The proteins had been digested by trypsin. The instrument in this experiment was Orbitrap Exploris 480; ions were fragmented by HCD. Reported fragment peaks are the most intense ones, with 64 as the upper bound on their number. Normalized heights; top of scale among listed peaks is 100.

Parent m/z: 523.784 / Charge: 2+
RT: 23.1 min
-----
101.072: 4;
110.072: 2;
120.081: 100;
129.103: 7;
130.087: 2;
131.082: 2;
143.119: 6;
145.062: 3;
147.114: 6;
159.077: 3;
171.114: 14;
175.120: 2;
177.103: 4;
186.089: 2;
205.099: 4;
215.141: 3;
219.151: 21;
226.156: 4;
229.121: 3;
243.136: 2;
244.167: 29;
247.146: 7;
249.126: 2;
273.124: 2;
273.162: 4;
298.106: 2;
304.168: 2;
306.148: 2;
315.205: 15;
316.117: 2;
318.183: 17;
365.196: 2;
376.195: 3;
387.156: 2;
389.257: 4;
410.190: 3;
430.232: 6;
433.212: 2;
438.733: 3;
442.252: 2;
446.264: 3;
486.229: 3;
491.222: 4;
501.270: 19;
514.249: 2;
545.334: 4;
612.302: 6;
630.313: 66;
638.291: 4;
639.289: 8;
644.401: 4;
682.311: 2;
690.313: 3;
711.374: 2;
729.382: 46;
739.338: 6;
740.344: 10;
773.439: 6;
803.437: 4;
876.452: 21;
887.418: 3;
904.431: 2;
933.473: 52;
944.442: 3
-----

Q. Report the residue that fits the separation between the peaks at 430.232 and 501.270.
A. Measured gap 71.038 versus residue mass 71.037: a match to alanine (A).

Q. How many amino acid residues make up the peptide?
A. It contains 10 residues.

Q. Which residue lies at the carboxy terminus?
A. Lysine (K).

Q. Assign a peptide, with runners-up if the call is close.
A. LGFVEADAPK - almost certain, 99%

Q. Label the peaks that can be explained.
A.
120.081	Imm-F
129.103	y1-H2O
130.087	y1-NH3
143.119	a2
147.114	y1
171.114	b2
177.103	internal-GF-CO
205.099	internal-GF
219.151	internal-FV-CO
226.156	y2-H2O
229.121	internal-VE
244.167	y2
247.146	internal-FV
298.106	internal-EAD-H2O
304.168	internal-GFV
315.205	y3
316.117	internal-EAD
318.183	b3
365.196	y7(2+)
387.156	internal-EADA
430.232	y4
433.212	internal-GFVE
438.733	y8(2+)
501.270	y5
612.302	y6-H2O
630.313	y6
711.374	y7-H2O
729.382	y7
876.452	y8
933.473	y9
Probable second peptide in the scan: TGFTFDSNR, 2+, precursor 522.74. Ions: b2 159.077, y1 175.120, b3 306.148, y3 376.195, y4 491.222, y5 638.291, y6 739.338